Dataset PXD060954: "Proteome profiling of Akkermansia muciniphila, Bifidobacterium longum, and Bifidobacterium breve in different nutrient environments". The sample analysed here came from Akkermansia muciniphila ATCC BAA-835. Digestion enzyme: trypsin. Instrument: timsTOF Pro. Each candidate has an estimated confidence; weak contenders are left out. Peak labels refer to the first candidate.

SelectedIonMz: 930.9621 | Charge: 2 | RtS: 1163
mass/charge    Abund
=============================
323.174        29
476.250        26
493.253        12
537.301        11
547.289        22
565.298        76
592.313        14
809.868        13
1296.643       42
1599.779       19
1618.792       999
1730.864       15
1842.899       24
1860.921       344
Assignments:
y_4: 493.253
y_5 +V: 592.313
y_12: 1296.643
y_16: 1618.792
b_6: 565.298
b_5-H2O: 476.250
b_6-H2O: 547.289
a_6: 537.301
precursor: 1860.921
internal PPGA: 323.174
Possible peptides:
  ELPPGAPSSFTNAVGNFR | 60%
Observed mass: 1859.910 Da